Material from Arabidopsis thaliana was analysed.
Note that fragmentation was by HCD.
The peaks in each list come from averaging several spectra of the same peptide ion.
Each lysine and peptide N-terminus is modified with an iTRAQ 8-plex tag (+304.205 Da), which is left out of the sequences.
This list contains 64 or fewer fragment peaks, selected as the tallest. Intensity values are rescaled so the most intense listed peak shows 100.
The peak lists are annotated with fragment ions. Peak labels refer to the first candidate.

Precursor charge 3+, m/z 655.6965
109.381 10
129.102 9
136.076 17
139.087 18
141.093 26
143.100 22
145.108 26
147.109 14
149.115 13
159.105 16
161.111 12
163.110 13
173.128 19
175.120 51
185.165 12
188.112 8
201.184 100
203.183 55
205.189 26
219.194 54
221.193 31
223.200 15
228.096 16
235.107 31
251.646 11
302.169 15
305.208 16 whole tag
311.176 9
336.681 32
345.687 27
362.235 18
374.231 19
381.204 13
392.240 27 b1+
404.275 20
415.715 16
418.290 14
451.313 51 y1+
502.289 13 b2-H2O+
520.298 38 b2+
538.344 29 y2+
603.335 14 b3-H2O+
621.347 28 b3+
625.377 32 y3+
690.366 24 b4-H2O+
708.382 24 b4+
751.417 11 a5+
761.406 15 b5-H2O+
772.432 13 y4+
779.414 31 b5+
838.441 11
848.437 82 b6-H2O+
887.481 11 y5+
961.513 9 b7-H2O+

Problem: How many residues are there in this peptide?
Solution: It contains 13 residues.

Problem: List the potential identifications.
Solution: SQTSASLVDFSSK (prob. 99%)

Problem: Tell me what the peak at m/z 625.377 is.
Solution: Ion: y3+. m/z: 625.377. Corresponds to the last 3 residues (SSK), charge 1+.

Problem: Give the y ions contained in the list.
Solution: y1, y2, y3, y4 and y5.